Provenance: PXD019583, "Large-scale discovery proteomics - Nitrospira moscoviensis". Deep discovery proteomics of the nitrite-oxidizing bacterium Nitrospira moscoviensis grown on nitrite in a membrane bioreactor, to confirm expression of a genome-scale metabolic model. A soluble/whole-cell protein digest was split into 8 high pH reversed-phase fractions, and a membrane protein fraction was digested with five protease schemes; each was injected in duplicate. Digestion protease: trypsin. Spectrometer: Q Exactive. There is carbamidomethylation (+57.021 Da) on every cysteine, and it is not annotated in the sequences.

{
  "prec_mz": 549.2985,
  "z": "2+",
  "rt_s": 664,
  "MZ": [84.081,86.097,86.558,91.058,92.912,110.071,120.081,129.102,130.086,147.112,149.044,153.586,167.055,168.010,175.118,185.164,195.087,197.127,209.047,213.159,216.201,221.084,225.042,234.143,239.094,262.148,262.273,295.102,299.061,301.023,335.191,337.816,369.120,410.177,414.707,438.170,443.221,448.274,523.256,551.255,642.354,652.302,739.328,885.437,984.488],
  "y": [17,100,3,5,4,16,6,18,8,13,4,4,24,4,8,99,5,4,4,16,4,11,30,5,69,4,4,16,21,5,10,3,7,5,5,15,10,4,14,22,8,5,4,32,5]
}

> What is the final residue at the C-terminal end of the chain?
Lysine, K.

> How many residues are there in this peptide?
Residues: 11.

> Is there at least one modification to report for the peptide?
No modification to report.

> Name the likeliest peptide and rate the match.
  LVGGEGHITSK [0.99]

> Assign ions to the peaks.
immonium K-17 at 84.08, immonium L/I at 86.10, immonium H at 110.07, y1-18 at 129.10, y1-17 at 130.09, y1 at 147.11, a2 at 185.16, internal GH at 195.09, b2 at 213.16, y2 at 234.14, y3 at 335.19, y9^2+ at 443.22, y4 at 448.27, y6 at 642.35, y9 at 885.44

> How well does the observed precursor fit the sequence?
We calculate m/z 549.3011, so the error is -4.8 ppm.

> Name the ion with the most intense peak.
The ion immonium L/I gives the peak at m/z 86.097; it corresponds to the immonium ion of leucine or isoleucine.

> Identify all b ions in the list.
b2.